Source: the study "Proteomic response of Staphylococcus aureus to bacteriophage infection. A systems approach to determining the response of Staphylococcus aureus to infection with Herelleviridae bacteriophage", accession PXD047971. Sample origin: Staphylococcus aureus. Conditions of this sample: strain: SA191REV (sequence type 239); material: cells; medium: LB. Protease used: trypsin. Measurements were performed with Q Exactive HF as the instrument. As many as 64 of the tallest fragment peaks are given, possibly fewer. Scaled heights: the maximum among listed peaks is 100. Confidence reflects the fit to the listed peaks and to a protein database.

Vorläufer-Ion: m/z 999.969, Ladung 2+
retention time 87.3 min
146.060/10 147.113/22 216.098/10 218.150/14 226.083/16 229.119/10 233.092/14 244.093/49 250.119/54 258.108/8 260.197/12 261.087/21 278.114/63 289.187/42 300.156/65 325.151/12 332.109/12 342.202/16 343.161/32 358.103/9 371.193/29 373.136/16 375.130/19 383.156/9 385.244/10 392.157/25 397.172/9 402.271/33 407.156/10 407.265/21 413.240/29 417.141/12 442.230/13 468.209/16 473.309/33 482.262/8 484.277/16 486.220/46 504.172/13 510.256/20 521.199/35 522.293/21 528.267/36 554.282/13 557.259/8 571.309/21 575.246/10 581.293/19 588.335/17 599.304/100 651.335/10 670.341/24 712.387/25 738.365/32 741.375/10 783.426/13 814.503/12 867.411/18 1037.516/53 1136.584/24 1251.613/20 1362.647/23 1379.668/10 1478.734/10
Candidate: NYNEVQDVGLESEDFLK
Assignment confidence: 99%
Runners-up: -
Modified residues: none
Chemical formula: C87H131N21O33
Theoretical neutral mass: 1997.9218 Da
Explained intensity: 46%
Backbone bonds with an ion: 14 of 16
Precursor neutral mass: 1997.923 Da
Marked peaks: 147.11 is y1; 250.12 is a2; 260.20 is y2; 261.09 is b2-NH3; 278.11 is b2; 300.16 is GLE internal; 325.15 is NEV-H2O internal; 332.11 is SED internal; 343.16 is NEV internal; 375.13 is b3-NH3; 392.16 is b3; 407.16 is YNE internal; 407.27 is y3; 442.23 is VQDV internal; 504.17 is b4-NH3; 510.26 is y9-H2O²⁺; 521.20 is b4; 522.29 is y4; 651.34 is y5; 738.37 is y6; 867.41 is y7; 1037.52 is y9; 1136.58 is y10; 1251.61 is y11; 1362.65 is y12-NH3; 1379.67 is y12; 1478.73 is y13